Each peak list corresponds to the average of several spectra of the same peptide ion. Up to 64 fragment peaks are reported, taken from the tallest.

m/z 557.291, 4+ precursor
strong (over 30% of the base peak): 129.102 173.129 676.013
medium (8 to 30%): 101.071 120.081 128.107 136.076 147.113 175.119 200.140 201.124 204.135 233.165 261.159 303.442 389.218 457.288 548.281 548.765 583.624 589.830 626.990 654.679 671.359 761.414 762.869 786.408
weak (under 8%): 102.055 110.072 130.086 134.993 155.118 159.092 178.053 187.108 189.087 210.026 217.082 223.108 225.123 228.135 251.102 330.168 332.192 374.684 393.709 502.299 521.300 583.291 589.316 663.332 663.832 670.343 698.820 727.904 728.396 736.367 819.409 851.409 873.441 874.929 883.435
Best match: TVFLQIKNTSDKDM(ox)SGLQGK
ID confidence: confident
Competing matches: none close
Formula: C95H160N26O33S; Calculated monoisotopic mass: 2225.1362 Da; Source protein: TraT complement resistance protein (traT, P13979); Protein positions: 53-72; Species: Escherichia coli; Order taken from the database: T1-V2, Q5-I6, N8-D13, G16-L17
Peak assignments:
101.071: imm(Q)
120.081: imm(F)
129.102: y1-H2O
130.086: y1-NH3
147.113: y1
173.129: a2
187.108: y2-NH3
189.087: TS internal
201.124: b2
204.135: y2
233.165: FL-CO internal
261.159: FL internal
332.192: y3
389.218: FLQ internal
502.299: y5
626.990: y17+++
676.013: y18+++
698.820: y13++
736.367: y7
762.869: y14++
819.409: b14++
874.929: y16-NH3++
883.435: y16++

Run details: The sample was sourced from Escherichia coli. Fragmentation: HCD.